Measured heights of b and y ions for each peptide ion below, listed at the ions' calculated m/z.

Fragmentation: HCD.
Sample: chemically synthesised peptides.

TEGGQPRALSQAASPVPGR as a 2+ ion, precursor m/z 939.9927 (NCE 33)
175.119 <11%> (y1), 231.098 <3%> (b2), 329.193 <29%> (y3), 473.199 <3%> (b5), 525.314 <14%> (y5), 612.346 <6%> (y6), 683.383 <6%> (y7), 703.897 <19%> (y14++)
726.353 <8%> (b7), 726.365 <8%> (b15++), 754.421 <3%> (y8), 824.948 <100%> (y17++), 882.479 <3%> (y9), 969.511 <10%> (y10), 1082.595 <6%> (y11), 1153.632 <10%> (y12)
1196.602 <3%> (b12), 1267.639 <9%> (b13), 1354.671 <11%> (b14), 1550.792 <16%> (b16)

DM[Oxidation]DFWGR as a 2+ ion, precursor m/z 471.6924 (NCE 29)
175.119 <9%> (y1), 232.140 <32%> (y2), 263.070 <21%> (b2), 378.097 <20%> (b3), 414.179 <1%> (y6++), 418.220 <52%> (y3), 525.165 <1%> (b4), 565.288 <55%> (y4)
680.315 <100%> (y5)

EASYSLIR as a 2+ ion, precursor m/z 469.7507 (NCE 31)
175.119 <20%> (y1), 201.087 <8%> (b2), 288.119 <1%> (b3), 288.203 <18%> (y2), 326.195 <3%> (y5++), 369.711 <1%> (y6++), 401.287 <24%> (y3), 488.319 <100%> (y4)
651.382 <26%> (y5), 738.414 <45%> (y6), 764.383 <3%> (b7), 809.452 <5%> (y7)

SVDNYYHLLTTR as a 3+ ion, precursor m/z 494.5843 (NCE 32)
175.119 <12%> (y1), 187.108 <41%> (b2), 276.167 <7%> (y2), 302.135 <5%> (b3), 370.724 <51%> (y6++), 377.214 <29%> (y3), 440.185 <1%> (b7++), 452.256 <26%> (y7++)
490.298 <52%> (y4), 533.788 <24%> (y8++), 579.241 <1%> (b5), 590.809 <27%> (y9++), 603.382 <74%> (y5), 648.323 <100%> (y10++), 654.317 <1%> (b11++), 697.857 <5%> (y11++)
740.441 <85%> (y6), 903.505 <41%> (y7), 1066.568 <9%> (y8), 1180.611 <1%> (y9)

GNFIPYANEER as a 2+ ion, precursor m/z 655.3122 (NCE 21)
172.072 <4%> (b2), 175.119 <1%> (y1), 304.162 <1%> (y2), 319.140 <64%> (b3), 432.224 <36%> (b4), 439.704 <13%> (y7++), 496.246 <6%> (y8++), 529.277 <1%> (b5)
547.247 <1%> (y4), 569.780 <1%> (y9++), 618.284 <1%> (y5), 626.801 <1%> (y10++), 692.340 <1%> (b6), 763.377 <1%> (b7), 781.348 <1%> (y6), 878.400 <100%> (y7)
991.484 <4%> (y8), 1006.463 <1%> (b9), 1135.505 <1%> (b10), 1138.553 <1%> (y9)

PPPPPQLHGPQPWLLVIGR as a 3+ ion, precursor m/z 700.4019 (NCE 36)
175.119 <18%> (y1), 195.113 <26%> (b2), 232.140 <4%> (y2), 345.224 <12%> (y3), 444.293 <17%> (y4), 461.251 <4%> (b9++), 557.377 <32%> (y5), 670.461 <26%> (y6)
686.896 <8%> (y12++), 855.994 <29%> (y15++), 864.473 <3%> (b8), 904.520 <68%> (y16++), 953.047 <24%> (y17++), 953.593 <100%> (y8), 1001.573 <3%> (y18++), 1081.652 <4%> (y9)
1178.704 <21%> (y10), 1235.726 <40%> (y11), 1372.785 <20%> (y12), 1485.869 <3%> (y13), 1710.980 <3%> (y15)

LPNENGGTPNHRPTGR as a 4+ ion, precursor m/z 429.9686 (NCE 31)
175.119 <9%> (y1), 211.144 <4%> (b2), 293.675 <3%> (y5++), 312.170 <33%> (y8+++), 345.853 <4%> (y9+++), 362.204 <15%> (y6++), 419.226 <16%> (y7++), 430.241 <25%> (y4)
454.230 <8%> (b4), 467.752 <100%> (y8++), 518.276 <11%> (y9++), 535.261 <8%> (y15+++), 546.786 <9%> (y10++), 575.297 <19%> (y11++), 632.319 <12%> (y12++), 682.315 <4%> (b7)
696.840 <8%> (y13++), 753.861 <8%> (y14++)

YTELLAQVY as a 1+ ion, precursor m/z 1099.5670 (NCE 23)
182.081 <1%> (y1), 265.118 <1%> (b2), 281.150 <1%> (y2), 394.161 <4%> (b3), 409.208 <8%> (y3), 480.245 <5%> (y4), 507.245 <17%> (b4), 593.329 <6%> (y5)
620.329 <28%> (b5), 691.366 <36%> (b6), 819.425 <55%> (b7), 835.456 <2%> (y7), 918.493 <100%> (b8)

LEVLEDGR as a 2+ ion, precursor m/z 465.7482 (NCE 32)
175.119 <22%> (y1), 232.140 <30%> (y2), 243.134 <72%> (b2), 347.167 <10%> (y3), 476.210 <25%> (y4), 589.294 <61%> (y5), 688.362 <100%> (y6), 817.405 <26%> (y7)

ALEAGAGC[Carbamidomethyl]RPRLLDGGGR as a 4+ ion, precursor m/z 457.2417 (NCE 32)
175.119 <2%> (y1), 185.128 <8%> (b2), 314.171 <1%> (b3), 346.183 <8%> (y4), 438.567 <1%> (y12+++), 442.230 <1%> (b5), 461.210 <2%> (y5), 462.246 <1%> (y13+++)
470.770 <3%> (y9++), 481.253 <10%> (y14+++), 504.932 <35%> (y15+++), 547.946 <100%> (y16+++), 551.283 <1%> (b17+++), 574.294 <1%> (y6), 585.641 <9%> (y17+++), 628.836 <1%> (y11++)
657.346 <1%> (y12++), 687.378 <1%> (y7), 721.376 <1%> (y14++), 756.894 <1%> (y15++)